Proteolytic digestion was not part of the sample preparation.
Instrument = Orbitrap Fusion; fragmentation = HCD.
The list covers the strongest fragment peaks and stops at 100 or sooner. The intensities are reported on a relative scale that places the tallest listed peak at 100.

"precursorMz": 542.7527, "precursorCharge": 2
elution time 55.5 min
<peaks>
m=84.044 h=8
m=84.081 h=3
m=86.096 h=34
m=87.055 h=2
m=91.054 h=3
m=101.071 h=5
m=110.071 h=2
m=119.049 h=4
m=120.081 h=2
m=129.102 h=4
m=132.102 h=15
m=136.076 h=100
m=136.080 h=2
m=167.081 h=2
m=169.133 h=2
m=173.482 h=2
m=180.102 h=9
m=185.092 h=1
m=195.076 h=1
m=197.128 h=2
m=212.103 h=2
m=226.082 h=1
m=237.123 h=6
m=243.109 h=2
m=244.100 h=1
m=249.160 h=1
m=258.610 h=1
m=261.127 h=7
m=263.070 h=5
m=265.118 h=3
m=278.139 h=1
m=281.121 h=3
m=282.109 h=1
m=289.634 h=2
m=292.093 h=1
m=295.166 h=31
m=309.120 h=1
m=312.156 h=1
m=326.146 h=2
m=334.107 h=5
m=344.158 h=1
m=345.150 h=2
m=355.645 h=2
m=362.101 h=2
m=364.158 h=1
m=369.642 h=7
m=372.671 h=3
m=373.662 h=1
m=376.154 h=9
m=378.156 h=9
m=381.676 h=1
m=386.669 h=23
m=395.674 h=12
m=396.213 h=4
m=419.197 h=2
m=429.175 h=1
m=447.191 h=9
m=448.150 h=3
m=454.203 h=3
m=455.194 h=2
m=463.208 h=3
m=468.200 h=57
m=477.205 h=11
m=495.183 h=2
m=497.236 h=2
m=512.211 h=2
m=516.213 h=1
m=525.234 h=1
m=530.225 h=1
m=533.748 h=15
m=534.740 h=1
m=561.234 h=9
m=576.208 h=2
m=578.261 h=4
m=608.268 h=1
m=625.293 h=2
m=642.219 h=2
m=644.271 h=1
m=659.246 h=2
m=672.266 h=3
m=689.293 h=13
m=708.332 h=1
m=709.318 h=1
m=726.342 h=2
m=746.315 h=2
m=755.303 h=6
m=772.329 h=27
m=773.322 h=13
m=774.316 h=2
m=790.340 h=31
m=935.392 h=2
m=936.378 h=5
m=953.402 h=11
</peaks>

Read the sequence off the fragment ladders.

Since the precursor at m/z 542.7527 has charge 2+, its neutral mass is 1083.491 Da.

Start at 19.018 (water plus a proton) and follow the y series from the C-terminus:
y1 132.102: +113.084 = L/I
y2 295.166: +163.064 = Y
y3 396.213: +101.047 = T
The last y ion falls 688.29 short of MH+, which corresponds to a gap, left open

The b ions, taken from the N-terminus, build up from a proton (1.007):
b2 261.127: +260.120 = possibly L/I + M(+15.99), or P + Y
b3 376.154: +115.027 = D
b4 447.191: +71.037 = A
b5 561.234: +114.043 = N
b6 689.293: +128.059 = Q
b7 790.340: +101.047 = T
b8 953.402: +163.062 = Y
Step from the final b ion to the whole peptide (MH+ - H2O): 113.09 = L/I

Putting the steps together: <260.120>DANQTYL. This is not a full sequence. L = Leu or Ile.

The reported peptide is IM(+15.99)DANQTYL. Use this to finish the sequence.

260.120: IM(+15.99), 260.119 by calculation
Calculated mass 1083.491 Da; observed 1083.491 Da.

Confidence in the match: confident
Fragment matches:
imm Q-NH3	84.044
imm L/I	86.096
imm N	87.055
imm Q	101.071
y1+	132.102
imm Y	136.076
b2-CH4SO+	197.128
internal-TY-CO	237.123
internal-NQ	243.109
b2+	261.127
internal-M(+15.99)D	263.070
internal-TY	265.118
y2+	295.166
b3-CH4SO+	312.156
internal-NQT-H2O	326.146
internal-M(+15.99)DA	334.107
internal-NQT	344.158
b3+	376.154
y3+	396.213
a4+	419.197
internal-DANQ	429.175
b4+	447.191
internal-M(+15.99)DAN	448.150
b5-CH4SO+	497.236
p-H2O++	533.748
b5+	561.234
b6-CH4SO+	625.293
b6-NH3+	672.266
b6+	689.293
b7-CH4SO+	726.342
b7-H2O+	772.329
b7+	790.340
b8-H2O+	935.392
b8-NH3+	936.378
b8+	953.402